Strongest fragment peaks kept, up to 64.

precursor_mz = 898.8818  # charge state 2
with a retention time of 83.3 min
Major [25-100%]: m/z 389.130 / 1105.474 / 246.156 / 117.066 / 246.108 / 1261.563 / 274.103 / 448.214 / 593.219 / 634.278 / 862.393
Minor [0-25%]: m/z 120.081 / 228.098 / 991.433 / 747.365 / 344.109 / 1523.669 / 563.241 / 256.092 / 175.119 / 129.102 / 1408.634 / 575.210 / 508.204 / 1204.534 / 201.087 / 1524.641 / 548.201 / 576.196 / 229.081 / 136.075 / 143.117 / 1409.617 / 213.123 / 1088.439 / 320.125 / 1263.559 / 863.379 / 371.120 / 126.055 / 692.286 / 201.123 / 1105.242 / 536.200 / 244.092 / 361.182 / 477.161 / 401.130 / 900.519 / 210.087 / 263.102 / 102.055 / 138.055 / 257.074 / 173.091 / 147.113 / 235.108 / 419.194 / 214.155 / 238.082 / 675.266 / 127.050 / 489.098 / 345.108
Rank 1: [+57.0215]-SEDFGVNEDLADSDAR
Est. probability: 50%
Other candidates: SE[+57.0215]DFGVNEDLADSDAR, 20%
Too few site-determining ions to place the modification firmly.
Measured neutral mass: 1795.749 Da
Peak annotations, taking the likeliest candidate: 102.06: immonium E; 117.07: a1; 120.08: immonium F; 175.12: y1; 235.11: DF-CO internal; 244.09: NE internal; 246.11: a2; 246.16: y2; 256.09: b2-H2O; 263.10: DF internal; 274.10: b2; 320.13: DFG internal; 361.18: y3; 371.12: b3-H2O; 389.13: b3; 419.19: DFGV internal; 448.21: y4; 508.20: a4; 536.20: b4; 563.24: y5; 575.21: b5-H2O; 593.22: b5; 634.28: y6; 692.29: b6; 747.37: y7; 862.39: y8; 991.43: y9; 1088.44: y10-NH3; 1105.47: y10; 1204.53: y11; 1261.56: y12; 1408.63: y13; 1523.67: y14

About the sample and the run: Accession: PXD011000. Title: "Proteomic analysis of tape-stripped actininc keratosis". The sample derives from Homo sapiens. The sample: material: skin stratum corneum (tape strip); clinical group: normal skin. The peptides result from digestion with trypsin. MS/MS on Q Exactive, fragmentation by HCD.